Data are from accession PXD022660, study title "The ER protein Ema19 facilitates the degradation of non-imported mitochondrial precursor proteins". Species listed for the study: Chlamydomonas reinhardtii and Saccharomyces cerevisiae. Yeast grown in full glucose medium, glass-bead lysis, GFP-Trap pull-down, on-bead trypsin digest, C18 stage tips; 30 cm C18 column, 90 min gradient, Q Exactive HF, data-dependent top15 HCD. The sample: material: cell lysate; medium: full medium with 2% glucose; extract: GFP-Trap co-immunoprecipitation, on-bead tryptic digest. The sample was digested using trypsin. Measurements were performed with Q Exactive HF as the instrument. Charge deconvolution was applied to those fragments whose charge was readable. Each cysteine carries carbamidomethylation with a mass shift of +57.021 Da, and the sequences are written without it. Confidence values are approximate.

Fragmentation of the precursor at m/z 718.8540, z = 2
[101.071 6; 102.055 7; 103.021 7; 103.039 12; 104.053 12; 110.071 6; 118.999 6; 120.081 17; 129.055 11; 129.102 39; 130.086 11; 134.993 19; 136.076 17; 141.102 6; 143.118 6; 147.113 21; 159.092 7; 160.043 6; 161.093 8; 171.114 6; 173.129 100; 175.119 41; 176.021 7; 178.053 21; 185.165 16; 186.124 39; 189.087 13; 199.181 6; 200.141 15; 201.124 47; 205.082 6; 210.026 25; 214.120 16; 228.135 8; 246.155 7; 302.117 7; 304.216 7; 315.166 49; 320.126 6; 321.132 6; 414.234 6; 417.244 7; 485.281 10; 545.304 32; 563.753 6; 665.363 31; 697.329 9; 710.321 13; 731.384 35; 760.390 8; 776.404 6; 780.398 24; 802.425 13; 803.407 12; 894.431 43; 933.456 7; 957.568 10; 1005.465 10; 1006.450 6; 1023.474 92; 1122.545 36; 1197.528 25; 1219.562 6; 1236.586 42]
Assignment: SINVENDTFIER
Estimated confidence: 0.99
Modifications: none | Chemical formula: C61H97N17O23 | Calculated monoisotopic mass: 1435.6943 Da | Backbone bonds with an ion: 7 of 11 | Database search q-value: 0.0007 | Protein's organism: Saccharomyces cerevisiae | Termini: one end was not made by the enzyme | Stretches of unproven order: S1-I2, N6-D7, T8-F9, I10-E11
Interpreted peaks: 102.06: Imm-E, 120.08: Imm-F, 173.13: a2, 175.12: y1, 186.12: internal NV-CO, 200.14: internal IN-CO, 201.12: b2, 214.12: internal NV, 228.14: internal IN, 315.17: b3, 414.23: b4, 417.24: y3, 665.36: y5, 894.43: y7, 1005.47: y8-H2O, 1006.45: y8-NH3, 1023.47: y8, 1122.55: y9, 1219.56: y10-NH3, 1236.59: y10